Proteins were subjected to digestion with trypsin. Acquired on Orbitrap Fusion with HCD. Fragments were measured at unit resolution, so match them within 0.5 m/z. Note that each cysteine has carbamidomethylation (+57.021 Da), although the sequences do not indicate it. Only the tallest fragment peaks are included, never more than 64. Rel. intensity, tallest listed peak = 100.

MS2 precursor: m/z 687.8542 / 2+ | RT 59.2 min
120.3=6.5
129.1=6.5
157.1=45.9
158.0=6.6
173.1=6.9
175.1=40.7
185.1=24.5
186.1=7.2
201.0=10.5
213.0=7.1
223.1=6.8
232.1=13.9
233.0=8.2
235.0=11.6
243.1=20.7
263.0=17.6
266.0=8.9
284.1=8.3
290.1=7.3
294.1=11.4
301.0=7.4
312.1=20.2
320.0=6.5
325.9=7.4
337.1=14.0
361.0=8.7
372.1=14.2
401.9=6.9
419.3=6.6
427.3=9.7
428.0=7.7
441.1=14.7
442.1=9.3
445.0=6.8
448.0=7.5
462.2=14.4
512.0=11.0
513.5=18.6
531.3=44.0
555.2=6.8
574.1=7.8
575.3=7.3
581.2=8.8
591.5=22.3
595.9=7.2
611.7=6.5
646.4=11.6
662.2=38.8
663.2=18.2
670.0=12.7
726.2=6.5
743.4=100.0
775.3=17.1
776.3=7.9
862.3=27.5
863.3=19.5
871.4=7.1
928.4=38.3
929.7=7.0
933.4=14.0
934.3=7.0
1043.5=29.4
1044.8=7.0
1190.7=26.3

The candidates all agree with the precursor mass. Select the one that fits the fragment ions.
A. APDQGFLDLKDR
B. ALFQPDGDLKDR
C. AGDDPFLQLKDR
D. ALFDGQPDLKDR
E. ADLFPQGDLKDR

ALFDGQPDLKDR, candidate D.

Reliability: near certain
Peak assignments: 157.1 a2, 175.1 y1, 185.1 b2, 290.1 y2, 372.1 y6^2, 419.3 a4, 427.3 y7-18^2, 531.3 y4, 595.9 y10^2, 646.4 y5, 743.4 y6, 871.4 y7, 928.4 y8, 1043.5 y9